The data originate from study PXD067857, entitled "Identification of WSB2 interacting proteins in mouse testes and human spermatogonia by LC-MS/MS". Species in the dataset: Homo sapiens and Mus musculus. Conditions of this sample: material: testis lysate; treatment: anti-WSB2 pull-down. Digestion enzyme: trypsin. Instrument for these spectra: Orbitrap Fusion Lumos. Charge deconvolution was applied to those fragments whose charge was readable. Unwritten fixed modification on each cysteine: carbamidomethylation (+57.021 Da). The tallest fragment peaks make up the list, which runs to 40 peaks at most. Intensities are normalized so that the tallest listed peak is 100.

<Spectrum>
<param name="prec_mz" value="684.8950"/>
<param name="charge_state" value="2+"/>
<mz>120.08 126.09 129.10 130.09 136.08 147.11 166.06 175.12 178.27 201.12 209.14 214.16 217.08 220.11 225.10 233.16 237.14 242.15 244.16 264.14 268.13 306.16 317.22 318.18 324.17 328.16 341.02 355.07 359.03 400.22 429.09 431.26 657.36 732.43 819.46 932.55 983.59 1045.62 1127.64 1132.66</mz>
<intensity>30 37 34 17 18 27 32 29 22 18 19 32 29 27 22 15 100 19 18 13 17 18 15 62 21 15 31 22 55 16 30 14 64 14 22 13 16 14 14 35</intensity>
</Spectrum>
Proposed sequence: VHSLLSSTINGIK (0.99)
Chemical formula: C60H105N17O19
Mass error: -1.3 ppm
Taxon: Mus musculus
Neutral mass: 1367.775 Da
Peak annotations: {"237.14": "b2", "1132.66": "y11", "129.10": "y1-H2O", "147.11": "y1", "819.46": "y8", "324.17": "b3", "209.14": "a2", "306.16": "b3-H2O", "130.09": "y1-NH3", "317.22": "y3", "431.26": "y4", "732.43": "y7", "1045.62": "y10", "932.55": "y9"}